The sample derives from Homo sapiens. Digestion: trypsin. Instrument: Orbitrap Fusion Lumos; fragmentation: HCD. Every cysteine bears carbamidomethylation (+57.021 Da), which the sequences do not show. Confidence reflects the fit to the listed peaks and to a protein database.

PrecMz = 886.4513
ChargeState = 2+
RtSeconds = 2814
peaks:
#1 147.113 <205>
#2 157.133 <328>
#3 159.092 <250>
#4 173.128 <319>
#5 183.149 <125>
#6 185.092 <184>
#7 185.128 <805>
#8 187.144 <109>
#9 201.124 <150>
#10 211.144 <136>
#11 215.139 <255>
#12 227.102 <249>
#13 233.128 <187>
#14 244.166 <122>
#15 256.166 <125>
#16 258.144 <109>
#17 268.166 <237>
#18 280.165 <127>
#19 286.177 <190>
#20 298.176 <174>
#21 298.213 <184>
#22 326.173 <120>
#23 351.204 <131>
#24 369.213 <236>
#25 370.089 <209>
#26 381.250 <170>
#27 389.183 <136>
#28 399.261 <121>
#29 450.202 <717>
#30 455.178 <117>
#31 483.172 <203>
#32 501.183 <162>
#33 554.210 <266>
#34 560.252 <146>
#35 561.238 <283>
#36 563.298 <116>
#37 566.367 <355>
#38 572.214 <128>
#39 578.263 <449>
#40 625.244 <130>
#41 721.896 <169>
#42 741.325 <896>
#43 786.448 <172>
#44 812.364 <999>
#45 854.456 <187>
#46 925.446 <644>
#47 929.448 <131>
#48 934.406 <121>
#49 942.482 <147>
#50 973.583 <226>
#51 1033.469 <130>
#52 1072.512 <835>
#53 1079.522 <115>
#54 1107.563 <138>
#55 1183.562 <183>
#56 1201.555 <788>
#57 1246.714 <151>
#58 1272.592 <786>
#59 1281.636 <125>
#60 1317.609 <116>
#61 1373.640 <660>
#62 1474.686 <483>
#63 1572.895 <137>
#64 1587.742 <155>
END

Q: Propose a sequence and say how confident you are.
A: {"LALTTAEFLAYQCE[Methyl]K": "90%"}

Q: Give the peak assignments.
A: [(147.113, "y1"), (450.202, "y3"), (578.263, "y4"), (741.325, "y5"), (812.364, "y6"), (925.446, "y7"), (1072.512, "y8"), (1201.555, "y9"), (1272.592, "y10"), (1373.640, "y11"), (1474.686, "y12"), (185.128, "b2"), (298.213, "b3"), (399.261, "b4"), (560.252, "y4-H2O"), (561.238, "y4-NH3"), (381.250, "b4-H2O"), (157.133, "a2"), (187.144, "internal LT-CO"), (215.139, "internal LT"), (268.166, "internal ALT-H2O"), (286.177, "internal ALT")]